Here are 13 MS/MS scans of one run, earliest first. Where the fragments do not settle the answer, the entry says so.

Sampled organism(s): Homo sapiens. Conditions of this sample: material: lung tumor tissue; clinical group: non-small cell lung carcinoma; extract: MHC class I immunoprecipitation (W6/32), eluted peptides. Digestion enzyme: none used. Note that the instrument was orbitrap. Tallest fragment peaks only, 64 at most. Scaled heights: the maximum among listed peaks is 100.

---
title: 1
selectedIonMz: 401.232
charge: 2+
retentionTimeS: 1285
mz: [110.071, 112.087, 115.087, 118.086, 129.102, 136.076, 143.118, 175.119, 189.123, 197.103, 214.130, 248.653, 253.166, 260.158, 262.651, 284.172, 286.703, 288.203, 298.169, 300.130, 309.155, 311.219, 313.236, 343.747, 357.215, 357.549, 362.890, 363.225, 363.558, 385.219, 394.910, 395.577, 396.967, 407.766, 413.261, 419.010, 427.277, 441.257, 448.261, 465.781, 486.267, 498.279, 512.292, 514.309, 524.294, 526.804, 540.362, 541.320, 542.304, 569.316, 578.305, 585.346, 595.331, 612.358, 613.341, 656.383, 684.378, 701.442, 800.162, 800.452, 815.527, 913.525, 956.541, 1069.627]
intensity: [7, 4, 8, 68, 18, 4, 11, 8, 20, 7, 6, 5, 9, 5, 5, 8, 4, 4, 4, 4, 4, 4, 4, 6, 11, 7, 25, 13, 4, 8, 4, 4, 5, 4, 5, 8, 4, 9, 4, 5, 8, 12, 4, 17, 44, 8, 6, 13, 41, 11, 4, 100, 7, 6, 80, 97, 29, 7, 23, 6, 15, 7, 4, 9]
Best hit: GRVGATAAV (confidence 0.95)
Elemental formula: C33H60N12O11
Calculated monoisotopic mass: 800.4505 Da
Intensity explained: 60%
Bond coverage: 5 of 8
Measured neutral mass: 800.449 Da
Matched peaks: imm R-NH3 (112.09), y1 (118.09), y2 (189.12), b2-NH3 (197.10), b2 (214.13), y3 (260.16), b6-H2O 2+ (262.65), b7-H2O 2+ (298.17), a5 (413.26), b5 (441.26), a6 (514.31), b6-H2O (524.29), b6 (542.30), a7 (585.35), b7-H2O (595.33), b7 (613.34), a8 (656.38), b8 (684.38)

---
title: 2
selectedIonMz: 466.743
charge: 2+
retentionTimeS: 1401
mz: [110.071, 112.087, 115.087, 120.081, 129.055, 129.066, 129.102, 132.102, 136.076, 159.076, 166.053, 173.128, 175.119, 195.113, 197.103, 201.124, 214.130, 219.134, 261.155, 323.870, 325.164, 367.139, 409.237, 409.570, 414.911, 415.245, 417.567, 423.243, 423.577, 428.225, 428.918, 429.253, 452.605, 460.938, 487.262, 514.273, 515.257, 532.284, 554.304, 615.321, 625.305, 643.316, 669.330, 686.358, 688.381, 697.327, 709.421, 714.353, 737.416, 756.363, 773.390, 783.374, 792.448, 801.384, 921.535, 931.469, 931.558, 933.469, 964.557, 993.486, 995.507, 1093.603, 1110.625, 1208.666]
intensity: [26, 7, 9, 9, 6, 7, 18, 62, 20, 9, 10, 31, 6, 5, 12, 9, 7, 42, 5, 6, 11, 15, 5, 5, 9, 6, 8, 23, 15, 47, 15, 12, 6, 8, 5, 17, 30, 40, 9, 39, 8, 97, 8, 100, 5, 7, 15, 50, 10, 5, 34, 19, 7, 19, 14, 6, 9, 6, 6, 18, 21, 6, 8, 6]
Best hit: GRVDSQASI (confidence 0.95)
Elemental formula: C37H65N13O15
Calculated monoisotopic mass: 931.4723 Da
Intensity explained: 53%
Bond coverage: 6 of 8
Taxon: Homo sapiens
Measured neutral mass: 931.471 Da
Matched peaks: imm R-NH3 (112.09), y1 (132.10), b2-NH3 (197.10), y2-H2O (201.12), b2 (214.13), y2 (219.13), b4 (428.23), a5 (487.26), b5 (515.26), a6 (615.32), b6-H2O (625.31), b6 (643.32), a7 (686.36), b7-NH3 (697.33), b7 (714.35), a8 (773.39), b8-H2O (783.37), b8 (801.38)

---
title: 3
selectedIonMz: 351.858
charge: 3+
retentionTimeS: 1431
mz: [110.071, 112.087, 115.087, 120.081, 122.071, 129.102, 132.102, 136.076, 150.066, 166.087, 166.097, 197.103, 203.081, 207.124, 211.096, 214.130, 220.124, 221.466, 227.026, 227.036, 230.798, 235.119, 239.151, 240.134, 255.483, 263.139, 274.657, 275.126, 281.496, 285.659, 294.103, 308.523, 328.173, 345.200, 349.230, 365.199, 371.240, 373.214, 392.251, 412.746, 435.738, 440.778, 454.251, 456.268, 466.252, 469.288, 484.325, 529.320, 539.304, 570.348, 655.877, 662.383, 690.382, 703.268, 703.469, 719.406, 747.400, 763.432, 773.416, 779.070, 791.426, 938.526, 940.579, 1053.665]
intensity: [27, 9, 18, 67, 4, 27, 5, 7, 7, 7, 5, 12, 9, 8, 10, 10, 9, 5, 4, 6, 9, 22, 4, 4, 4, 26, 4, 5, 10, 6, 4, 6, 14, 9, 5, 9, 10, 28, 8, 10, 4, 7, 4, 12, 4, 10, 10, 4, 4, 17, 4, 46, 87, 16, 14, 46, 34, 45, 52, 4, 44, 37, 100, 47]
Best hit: GRNKPHTPF (confidence 0.98)
Elemental formula: C47H72N16O12
Calculated monoisotopic mass: 1052.5516 Da
Intensity explained: 43%
Bond coverage: 6 of 8
Taxon: Homo sapiens
Measured neutral mass: 1052.552 Da
Matched peaks: imm H (110.07), imm R-NH3 (112.09), imm F (120.08), y1 (166.09), b2-NH3 (197.10), b2 (214.13), b4-NH3 2+ (220.12), y2 (263.14), b3 (328.17), b8-H2O 2+ (435.74), b4 (456.27), a6 (662.38), b6 (690.38), a7 (763.43), b7-H2O (773.42), b7 (791.43)

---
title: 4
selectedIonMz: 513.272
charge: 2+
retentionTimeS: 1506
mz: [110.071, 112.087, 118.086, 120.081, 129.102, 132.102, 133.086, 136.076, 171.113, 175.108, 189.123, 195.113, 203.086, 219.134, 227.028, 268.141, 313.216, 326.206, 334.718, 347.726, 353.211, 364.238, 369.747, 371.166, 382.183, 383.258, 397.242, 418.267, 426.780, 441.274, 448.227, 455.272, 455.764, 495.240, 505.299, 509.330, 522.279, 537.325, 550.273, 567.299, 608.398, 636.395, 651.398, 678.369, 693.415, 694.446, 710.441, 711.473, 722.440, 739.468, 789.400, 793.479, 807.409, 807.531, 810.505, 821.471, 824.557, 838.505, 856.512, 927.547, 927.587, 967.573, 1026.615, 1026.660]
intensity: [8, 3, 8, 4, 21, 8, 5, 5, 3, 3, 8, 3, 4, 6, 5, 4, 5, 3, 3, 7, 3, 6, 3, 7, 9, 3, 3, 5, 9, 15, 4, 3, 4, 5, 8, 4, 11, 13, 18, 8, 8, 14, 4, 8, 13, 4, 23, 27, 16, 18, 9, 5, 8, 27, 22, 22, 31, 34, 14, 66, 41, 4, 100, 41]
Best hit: (pyro)-QRNPAKESL (confidence 0.90)
Elemental formula: C43H72N14O15
Calculated monoisotopic mass: 1024.5302 Da
Intensity explained: 10%
Bond coverage: 6 of 8
Taxon: Homo sapiens
Measured neutral mass: 1024.529 Da
Matched peaks: imm R-NH3 (112.09), y1 (132.10), y2 (219.13), b2 (268.14), b3 (382.18), a5 (522.28), b5 (550.27), b6 (678.37), b7-H2O (789.40), b7 (807.41)

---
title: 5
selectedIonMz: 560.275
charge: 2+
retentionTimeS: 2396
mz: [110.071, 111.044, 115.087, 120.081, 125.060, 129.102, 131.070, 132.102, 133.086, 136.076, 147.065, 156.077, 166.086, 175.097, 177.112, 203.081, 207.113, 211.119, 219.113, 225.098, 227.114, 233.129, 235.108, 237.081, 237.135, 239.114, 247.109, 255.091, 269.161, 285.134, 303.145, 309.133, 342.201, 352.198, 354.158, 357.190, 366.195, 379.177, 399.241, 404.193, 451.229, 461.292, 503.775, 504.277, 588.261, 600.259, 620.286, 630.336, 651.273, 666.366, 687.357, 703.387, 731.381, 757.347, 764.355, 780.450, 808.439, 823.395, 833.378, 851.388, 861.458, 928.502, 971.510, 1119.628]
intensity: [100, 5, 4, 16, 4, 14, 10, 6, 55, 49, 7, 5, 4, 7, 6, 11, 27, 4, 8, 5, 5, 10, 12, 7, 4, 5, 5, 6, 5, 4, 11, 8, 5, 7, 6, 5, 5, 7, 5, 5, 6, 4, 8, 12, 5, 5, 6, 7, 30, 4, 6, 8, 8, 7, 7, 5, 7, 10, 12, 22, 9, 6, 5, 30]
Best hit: SRYEDLSHL (confidence 0.85); anything else (confidence 0.15)
Elemental formula: C48H74N14O17
Calculated monoisotopic mass: 1118.5356 Da
Intensity explained: 35%
Bond coverage: 4 of 8
Taxon: Homo sapiens
Measured neutral mass: 1118.535 Da
Matched peaks: imm H (110.07), y1 (132.10), imm Y (136.08), b2-NH3 (227.11), y2 (269.16), b5 (651.27), b6 (764.36), a7 (823.40), b7-H2O (833.38), b7 (851.39)

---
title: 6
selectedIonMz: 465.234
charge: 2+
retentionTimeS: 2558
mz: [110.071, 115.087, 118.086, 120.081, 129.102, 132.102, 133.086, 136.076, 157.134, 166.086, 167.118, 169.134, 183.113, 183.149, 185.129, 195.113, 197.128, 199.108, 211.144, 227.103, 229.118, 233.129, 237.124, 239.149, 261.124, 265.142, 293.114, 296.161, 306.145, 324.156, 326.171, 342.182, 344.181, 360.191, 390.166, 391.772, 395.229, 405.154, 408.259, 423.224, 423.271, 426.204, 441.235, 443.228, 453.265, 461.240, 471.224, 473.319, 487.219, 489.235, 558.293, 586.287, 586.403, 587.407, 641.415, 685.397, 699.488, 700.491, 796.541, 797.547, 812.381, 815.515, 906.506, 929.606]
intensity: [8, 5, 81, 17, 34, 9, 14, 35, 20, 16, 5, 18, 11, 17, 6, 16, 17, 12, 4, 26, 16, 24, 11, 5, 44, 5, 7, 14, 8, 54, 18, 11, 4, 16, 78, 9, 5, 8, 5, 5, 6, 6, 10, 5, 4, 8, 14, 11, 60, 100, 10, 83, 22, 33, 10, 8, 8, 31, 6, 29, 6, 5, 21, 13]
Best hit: VPYEPPEV (confidence 0.80); anything else (confidence 0.20)
Measured neutral mass: 928.453 Da
Matched peaks: y1 (118.09), imm Y (136.08), a2 (169.13), b2 (197.13), y2-H2O (229.12), int(EPP-H2O) (306.15), int(EPP) (324.16), y3-H2O (326.17), b3-H2O (342.18), y3 (344.18), b3 (360.19), int(PYE) (390.17), y4-H2O (423.22), y4 (441.24), a4 (461.24), b4-H2O (471.22), int(PYEP) (487.22), b4 (489.24), a5 (558.29), b5 (586.29), b7 (812.38)

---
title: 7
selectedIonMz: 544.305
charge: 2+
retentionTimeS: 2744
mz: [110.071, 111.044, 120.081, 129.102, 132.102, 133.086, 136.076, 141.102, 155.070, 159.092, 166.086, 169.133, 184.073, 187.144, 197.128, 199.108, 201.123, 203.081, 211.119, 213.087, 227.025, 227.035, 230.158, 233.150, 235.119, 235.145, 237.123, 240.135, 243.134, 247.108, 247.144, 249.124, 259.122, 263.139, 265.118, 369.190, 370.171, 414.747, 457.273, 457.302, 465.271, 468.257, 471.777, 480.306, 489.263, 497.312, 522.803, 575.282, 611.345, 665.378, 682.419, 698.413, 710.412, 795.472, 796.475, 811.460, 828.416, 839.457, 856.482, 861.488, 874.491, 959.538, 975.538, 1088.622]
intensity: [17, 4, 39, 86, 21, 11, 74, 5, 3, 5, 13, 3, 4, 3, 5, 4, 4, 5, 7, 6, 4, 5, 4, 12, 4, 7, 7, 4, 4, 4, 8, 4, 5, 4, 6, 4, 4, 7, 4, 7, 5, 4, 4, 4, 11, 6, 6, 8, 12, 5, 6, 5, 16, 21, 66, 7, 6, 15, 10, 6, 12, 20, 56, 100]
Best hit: unidentified
Measured neutral mass: 1086.595 Da

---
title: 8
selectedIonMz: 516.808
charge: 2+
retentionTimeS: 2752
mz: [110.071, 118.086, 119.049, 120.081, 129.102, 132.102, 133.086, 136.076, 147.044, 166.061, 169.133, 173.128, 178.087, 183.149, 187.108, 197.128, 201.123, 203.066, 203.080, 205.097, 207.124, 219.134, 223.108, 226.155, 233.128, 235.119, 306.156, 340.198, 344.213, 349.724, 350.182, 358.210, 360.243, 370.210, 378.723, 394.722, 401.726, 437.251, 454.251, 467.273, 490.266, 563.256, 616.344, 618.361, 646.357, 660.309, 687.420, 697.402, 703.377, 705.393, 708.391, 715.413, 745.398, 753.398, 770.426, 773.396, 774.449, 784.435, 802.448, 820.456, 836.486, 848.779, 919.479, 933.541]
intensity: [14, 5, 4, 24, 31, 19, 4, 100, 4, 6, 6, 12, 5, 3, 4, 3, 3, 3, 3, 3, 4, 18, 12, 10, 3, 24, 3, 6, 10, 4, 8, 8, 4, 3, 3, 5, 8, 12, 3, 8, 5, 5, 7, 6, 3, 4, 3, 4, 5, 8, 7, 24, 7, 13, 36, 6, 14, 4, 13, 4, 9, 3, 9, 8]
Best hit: VPKKFDVSI (confidence 0.95)
Elemental formula: C49H81N11O13
Calculated monoisotopic mass: 1031.6015 Da
Intensity explained: 25%
Bond coverage: 6 of 8
Taxon: Homo sapiens
Measured neutral mass: 1031.601 Da
Matched peaks: imm F (120.08), y1 (132.10), a2 (169.13), b2 (197.13), y2-H2O (201.12), y2 (219.13), b6 2+ (358.21), y8 2+ (467.27), int(KFDV) (490.27), int(PKKFD) (616.34), a6 (687.42), b6-H2O (697.40), y6 (708.39), b6 (715.41), y7 (836.49), y8 (933.54)

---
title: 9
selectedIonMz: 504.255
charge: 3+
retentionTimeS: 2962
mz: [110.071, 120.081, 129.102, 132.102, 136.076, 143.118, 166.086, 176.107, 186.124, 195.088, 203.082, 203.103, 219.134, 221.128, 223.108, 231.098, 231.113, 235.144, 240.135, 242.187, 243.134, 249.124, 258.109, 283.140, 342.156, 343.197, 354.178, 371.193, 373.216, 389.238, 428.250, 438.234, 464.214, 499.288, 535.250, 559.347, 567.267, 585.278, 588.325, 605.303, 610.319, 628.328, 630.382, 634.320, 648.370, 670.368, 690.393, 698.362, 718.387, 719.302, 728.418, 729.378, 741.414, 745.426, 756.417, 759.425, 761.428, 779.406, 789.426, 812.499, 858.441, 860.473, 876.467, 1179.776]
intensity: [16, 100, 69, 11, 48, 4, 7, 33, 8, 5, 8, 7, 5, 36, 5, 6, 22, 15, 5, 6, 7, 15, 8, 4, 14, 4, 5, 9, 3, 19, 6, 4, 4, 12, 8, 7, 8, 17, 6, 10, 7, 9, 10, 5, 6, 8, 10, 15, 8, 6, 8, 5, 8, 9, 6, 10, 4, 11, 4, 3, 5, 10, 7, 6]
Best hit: unknown
Measured neutral mass: 1509.743 Da

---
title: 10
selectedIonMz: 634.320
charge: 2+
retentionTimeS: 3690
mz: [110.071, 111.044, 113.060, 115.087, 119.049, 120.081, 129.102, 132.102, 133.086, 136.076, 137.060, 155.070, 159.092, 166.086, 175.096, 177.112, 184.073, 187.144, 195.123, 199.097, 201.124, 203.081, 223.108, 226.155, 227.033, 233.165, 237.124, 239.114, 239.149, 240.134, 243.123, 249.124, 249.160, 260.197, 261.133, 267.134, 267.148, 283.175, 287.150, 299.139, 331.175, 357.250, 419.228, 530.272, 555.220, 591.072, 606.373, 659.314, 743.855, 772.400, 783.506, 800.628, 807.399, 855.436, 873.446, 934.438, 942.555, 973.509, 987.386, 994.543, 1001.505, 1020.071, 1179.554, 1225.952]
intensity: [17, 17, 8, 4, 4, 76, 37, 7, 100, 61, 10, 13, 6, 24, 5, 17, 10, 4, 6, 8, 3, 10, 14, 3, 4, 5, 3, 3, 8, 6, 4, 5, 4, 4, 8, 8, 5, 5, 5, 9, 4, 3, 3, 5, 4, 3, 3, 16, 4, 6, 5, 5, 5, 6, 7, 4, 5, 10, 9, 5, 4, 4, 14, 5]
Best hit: RFPEELTQTF (confidence 0.95)
Elemental formula: C58H86N14O18
Calculated monoisotopic mass: 1266.6245 Da
Intensity explained: 25%
Bond coverage: 6 of 9
Taxon: Homo sapiens
Measured neutral mass: 1266.625 Da
Matched peaks: imm F (120.08), y1 (166.09), y2-H2O (249.12), y2 (267.13), b2-NH3 (287.15), b4 (530.27), b5 (659.31), b6 (772.40), b7-H2O (855.44), b7 (873.45), a8 (973.51), b8 (1001.51)

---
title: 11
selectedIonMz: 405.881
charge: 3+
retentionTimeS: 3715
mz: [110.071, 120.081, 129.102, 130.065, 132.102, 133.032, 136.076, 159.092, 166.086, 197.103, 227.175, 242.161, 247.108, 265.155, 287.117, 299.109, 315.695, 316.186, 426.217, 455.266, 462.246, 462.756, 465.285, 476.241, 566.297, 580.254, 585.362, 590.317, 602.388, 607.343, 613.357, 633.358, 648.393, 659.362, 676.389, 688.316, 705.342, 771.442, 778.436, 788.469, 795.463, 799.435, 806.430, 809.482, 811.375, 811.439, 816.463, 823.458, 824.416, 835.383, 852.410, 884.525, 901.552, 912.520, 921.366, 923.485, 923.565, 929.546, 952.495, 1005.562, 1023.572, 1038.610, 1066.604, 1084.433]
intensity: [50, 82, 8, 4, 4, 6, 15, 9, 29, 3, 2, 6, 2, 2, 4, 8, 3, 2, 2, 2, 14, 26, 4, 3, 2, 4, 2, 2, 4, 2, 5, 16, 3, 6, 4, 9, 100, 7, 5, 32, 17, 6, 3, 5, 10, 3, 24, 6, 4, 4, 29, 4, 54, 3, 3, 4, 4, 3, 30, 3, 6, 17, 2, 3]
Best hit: RRYNDFVVF (confidence 0.95)
Elemental formula: C57H82N16O14
Calculated monoisotopic mass: 1214.6196 Da
Intensity explained: 38%
Bond coverage: 5 of 8
Taxon: Homo sapiens
Measured neutral mass: 1214.621 Da
Matched peaks: imm F (120.08), imm Y (136.08), y1 (166.09), y2 (265.16), b7 2+ (476.24), b4 (590.32), b5-NH3 (688.32), b5 (705.34), a6 (824.42), b6-NH3 (835.38), b6 (852.41)

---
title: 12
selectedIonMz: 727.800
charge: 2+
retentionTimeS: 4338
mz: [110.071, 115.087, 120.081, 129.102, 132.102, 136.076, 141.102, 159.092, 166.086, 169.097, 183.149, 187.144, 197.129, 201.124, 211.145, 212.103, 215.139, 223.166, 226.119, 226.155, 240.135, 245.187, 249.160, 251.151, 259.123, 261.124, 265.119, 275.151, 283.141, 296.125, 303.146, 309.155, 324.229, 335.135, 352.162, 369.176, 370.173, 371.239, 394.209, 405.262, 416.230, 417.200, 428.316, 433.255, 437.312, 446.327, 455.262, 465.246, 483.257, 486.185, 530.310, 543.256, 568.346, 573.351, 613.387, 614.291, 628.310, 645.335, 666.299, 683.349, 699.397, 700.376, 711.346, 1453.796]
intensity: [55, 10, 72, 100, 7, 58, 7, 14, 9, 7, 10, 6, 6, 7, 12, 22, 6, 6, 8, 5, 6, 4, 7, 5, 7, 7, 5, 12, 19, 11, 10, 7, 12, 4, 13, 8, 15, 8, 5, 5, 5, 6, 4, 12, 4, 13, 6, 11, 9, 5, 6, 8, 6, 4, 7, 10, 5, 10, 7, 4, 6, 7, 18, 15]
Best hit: no peptide assigned
Measured neutral mass: 1453.585 Da

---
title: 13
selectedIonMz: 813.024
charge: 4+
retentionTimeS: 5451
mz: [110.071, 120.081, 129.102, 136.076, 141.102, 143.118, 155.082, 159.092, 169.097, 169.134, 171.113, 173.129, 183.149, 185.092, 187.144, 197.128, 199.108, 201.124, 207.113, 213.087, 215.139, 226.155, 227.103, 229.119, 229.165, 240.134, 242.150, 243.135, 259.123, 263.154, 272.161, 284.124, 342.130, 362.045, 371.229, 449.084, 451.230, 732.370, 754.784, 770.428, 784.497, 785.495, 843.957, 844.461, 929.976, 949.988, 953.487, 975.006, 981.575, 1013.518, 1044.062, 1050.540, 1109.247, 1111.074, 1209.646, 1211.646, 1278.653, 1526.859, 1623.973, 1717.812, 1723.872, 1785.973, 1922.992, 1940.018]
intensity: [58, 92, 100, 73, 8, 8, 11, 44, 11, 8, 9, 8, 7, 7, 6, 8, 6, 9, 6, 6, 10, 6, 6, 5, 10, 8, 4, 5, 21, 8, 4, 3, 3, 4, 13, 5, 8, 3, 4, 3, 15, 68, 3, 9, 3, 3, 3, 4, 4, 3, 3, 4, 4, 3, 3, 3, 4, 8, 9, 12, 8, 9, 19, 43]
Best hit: unidentified
Measured neutral mass: 3248.067 Da